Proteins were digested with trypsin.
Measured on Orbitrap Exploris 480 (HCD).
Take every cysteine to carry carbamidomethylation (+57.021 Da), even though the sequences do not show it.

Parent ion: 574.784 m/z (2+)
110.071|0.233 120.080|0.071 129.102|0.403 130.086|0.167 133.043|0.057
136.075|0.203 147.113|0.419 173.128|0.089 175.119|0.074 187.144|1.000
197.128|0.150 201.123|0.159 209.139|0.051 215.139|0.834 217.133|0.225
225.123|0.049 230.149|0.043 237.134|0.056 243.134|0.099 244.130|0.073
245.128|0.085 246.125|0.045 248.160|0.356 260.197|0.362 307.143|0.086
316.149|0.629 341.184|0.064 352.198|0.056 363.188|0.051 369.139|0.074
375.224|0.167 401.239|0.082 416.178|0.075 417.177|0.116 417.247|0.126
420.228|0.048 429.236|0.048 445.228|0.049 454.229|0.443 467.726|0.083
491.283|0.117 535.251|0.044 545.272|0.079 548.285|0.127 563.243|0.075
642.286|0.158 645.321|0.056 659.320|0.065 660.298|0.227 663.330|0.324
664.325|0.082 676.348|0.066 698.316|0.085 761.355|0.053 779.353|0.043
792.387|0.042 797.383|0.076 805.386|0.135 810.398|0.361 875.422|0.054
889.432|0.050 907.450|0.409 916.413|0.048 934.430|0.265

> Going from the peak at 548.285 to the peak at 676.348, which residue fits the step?
A difference of 128.063 is observed; it matches glutamine (Q), residue mass 128.059.

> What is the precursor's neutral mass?
A neutral mass of 1147.553 Da follows from (m/z − 1.00728) × 2.

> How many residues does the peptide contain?
It contains 10 residues.

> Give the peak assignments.
a2 at 187.144; b2 at 215.139; y1 at 147.113; y1-H2O at 129.102; y8 at 934.430; y1-NH3 at 130.086; b2-H2O at 197.128; y7 at 805.386; y5 at 548.285; y4 at 417.247; y6 at 676.348; y6-NH3 at 659.320; y8-H2O at 916.413

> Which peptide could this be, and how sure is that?
TLEEQMGNVK, confident, 99%
Further peaks fit a co-eluting peptide: ELPFGDKDTK [z=2] - b2 at 243.134; y2 at 248.160; y3 at 363.188; y4 at 491.283; y6 at 663.330; y7 at 810.398; y8 at 907.450